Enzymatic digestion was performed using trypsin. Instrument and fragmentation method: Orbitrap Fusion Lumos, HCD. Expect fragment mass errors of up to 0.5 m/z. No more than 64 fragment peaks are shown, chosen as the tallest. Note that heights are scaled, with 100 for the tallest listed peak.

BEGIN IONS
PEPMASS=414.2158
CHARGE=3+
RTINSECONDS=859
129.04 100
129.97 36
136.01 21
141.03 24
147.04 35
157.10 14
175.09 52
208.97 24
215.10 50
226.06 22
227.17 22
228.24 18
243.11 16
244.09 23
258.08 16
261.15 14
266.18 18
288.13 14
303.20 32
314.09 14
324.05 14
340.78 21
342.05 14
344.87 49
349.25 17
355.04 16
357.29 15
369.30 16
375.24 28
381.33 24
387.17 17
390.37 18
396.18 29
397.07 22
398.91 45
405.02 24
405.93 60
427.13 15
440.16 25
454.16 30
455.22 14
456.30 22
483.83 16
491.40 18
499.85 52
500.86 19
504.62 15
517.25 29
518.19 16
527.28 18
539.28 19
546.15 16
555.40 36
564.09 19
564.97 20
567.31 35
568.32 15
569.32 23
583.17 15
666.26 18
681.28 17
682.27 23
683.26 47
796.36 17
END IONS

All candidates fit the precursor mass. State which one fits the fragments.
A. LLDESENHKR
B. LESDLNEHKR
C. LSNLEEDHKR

(B)
Match counts for b and y ions: 7 for A, 12 for B and 5 for C.

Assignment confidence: 0.99
Annotation:
157.10	y1-H2O
175.09	y1
215.10	a2
243.11	b2
303.20	y2
398.91	y6^2
427.13	b4-H2O
440.16	y3
456.30	y7^2
499.85	y8^2
569.32	y4
683.26	y5
796.36	y6